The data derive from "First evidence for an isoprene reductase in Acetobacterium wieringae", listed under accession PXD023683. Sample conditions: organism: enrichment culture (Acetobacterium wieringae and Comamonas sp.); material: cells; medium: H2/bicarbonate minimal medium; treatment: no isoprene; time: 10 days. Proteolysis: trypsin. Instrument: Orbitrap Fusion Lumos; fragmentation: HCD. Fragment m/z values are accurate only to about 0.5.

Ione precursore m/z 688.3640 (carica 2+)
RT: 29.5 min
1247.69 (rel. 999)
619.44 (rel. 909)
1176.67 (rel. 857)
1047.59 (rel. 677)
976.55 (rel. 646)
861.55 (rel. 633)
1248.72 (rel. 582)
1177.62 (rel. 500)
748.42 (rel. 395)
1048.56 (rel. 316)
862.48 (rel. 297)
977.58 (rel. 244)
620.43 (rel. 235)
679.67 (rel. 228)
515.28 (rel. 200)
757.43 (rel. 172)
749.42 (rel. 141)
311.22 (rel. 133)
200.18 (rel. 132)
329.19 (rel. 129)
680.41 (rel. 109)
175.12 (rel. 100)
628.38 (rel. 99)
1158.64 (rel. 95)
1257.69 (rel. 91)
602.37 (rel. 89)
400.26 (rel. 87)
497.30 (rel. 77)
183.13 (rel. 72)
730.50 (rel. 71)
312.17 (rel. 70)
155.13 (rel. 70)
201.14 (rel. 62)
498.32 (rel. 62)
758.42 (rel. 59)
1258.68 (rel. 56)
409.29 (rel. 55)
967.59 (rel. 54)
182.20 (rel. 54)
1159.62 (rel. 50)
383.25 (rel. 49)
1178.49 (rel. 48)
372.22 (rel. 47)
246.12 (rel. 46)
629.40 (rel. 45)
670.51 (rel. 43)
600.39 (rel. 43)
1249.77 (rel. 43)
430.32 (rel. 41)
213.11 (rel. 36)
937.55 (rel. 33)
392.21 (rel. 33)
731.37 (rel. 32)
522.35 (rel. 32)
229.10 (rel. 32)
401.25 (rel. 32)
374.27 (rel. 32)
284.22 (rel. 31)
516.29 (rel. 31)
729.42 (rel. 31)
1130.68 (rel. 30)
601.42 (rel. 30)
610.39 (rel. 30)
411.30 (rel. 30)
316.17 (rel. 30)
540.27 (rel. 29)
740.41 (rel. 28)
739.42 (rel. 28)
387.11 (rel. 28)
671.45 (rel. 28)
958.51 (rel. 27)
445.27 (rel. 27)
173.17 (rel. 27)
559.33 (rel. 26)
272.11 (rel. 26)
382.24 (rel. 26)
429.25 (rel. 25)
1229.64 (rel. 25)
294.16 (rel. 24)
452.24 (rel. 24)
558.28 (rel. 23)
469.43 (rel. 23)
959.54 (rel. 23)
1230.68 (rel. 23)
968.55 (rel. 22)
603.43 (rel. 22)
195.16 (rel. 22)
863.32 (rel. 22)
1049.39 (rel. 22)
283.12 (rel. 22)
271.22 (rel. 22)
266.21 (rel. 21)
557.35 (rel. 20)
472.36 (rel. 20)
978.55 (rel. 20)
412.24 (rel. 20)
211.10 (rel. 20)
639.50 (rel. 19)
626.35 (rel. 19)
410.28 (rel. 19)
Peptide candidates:
  KAEADLEPLYAR, confident, 99%
PTMs: none
Theoretical neutral mass: 1374.7143 Da
Share of listed intensity explained: 86%
Bonds covered: 11 of 11
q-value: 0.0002
Observed mass: 1374.713 Da
Order taken from the database: none
Ion assignments: 175.12 y1 | 182.20 b2-H2O | 183.13 b2-NH3 | 200.18 b2 | 246.12 y2 | 311.22 b3-H2O | 329.19 b3 | 372.22 a4 | 382.24 b4-H2O | 383.25 b4-NH3 | 392.21 y3-NH3 | 400.26 b4 | 401.25 b4 isotope | 409.29 y3 | 410.28 y3 isotope | 497.30 b5-H2O | 515.28 b5 | 516.29 b5 isotope | 522.35 y4 | 600.39 a6 | 602.37 y5-NH3 | 603.43 y5-NH3 isotope | 610.39 b6-H2O | 619.44 y5 | 620.43 y5 isotope | 628.38 b6 | 629.40 b6 isotope | 679.67 prec-H2O^2+ | 729.42 a7 | 730.50 y6-H2O | 739.42 b7-H2O | 740.41 b7-NH3 | 748.42 y6 | 749.42 y6 isotope | 757.43 b7 | 758.42 b7 isotope | 861.55 y7 | 862.48 y7 isotope | 958.51 y8-H2O | 967.59 b9 | 968.55 b9 isotope | 976.55 y8 | 977.58 y8 isotope | 1047.59 y9 | 1048.56 y9 isotope | 1130.68 b10 | 1158.64 y10-H2O | 1176.67 y10 | 1177.62 y10 isotope | 1229.64 y11-H2O | 1247.69 y11 | 1248.72 y11 isotope